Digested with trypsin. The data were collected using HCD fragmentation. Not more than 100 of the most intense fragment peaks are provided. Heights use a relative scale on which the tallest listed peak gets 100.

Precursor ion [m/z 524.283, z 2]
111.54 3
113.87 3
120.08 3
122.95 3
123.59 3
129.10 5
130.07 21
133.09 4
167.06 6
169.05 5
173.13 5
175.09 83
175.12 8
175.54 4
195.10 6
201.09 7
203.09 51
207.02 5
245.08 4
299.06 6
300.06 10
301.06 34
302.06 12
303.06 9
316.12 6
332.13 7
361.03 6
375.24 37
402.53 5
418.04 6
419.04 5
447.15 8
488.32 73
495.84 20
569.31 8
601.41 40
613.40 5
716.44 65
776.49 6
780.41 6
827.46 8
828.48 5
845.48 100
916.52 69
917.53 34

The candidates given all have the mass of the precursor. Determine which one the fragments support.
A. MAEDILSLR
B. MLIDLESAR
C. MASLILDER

Candidate A.

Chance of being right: 99%
Fragment matches: a2 at 175.09; y1 at 175.12; internal AE at 201.09; b2 at 203.09; internal ED at 245.08; internal AED at 316.12; b3 at 332.13; y3 at 375.24; b4 at 447.15; y4 at 488.32; y5 at 601.41; y6 at 716.44; y7-H2O at 827.46; y7 at 845.48; y8 at 916.52